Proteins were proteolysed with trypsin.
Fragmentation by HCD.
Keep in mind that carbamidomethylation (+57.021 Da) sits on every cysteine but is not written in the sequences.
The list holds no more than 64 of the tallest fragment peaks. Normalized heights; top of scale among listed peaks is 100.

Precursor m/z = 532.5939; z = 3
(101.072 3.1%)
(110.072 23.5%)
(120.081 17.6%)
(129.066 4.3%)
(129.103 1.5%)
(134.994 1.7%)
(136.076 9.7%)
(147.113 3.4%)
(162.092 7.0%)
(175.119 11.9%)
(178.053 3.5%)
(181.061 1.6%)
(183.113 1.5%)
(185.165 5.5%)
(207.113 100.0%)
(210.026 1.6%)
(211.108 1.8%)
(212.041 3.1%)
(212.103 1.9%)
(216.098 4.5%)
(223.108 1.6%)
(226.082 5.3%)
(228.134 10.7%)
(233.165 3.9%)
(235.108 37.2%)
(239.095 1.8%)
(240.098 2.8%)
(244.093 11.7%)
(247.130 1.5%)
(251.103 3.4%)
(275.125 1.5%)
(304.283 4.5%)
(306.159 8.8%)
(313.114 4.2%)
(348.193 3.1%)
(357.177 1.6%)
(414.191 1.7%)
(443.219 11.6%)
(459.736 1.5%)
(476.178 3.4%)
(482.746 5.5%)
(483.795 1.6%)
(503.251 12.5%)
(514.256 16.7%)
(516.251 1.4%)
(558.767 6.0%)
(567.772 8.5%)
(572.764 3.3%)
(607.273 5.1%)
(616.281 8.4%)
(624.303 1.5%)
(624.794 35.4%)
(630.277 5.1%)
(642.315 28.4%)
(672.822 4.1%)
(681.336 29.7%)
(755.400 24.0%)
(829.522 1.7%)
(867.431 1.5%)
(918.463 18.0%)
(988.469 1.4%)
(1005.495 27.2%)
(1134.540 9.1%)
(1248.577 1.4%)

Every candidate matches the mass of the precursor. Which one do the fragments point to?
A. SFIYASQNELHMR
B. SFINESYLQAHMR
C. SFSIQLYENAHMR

It's B: SFINESYLQAHMR. The b and y ion matches total 8 for A, 17 for B and 6 for C.

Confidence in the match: confident, 99%
Assignments: 101.07 -> immonium Q | 110.07 -> immonium H | 120.08 -> immonium F | 136.08 -> immonium Y | 175.12 -> y1 | 207.11 -> a2 | 216.10 -> internal NE-CO | 223.11 -> internal SY-CO | 226.08 -> internal NE-H2O | 228.13 -> internal IN | 235.11 -> b2 | 244.09 -> internal NE | 251.10 -> internal SY | 306.16 -> y2 | 348.19 -> b3 | 357.18 -> internal INE | 443.22 -> y3 | 459.74 -> y7^2+ | 503.25 -> y8^2+ | 514.26 -> y4 | 558.77 -> y9-H2O^2+ | 567.77 -> y9^2+ | 616.28 -> y10-NH3^2+ | 624.79 -> y10^2+ | 642.32 -> y5 | 672.82 -> y11-NH3^2+ | 681.34 -> y11^2+ | 755.40 -> y6 | 918.46 -> y7 | 988.47 -> y8-NH3 | 1005.50 -> y8 | 1134.54 -> y9 | 1248.58 -> y10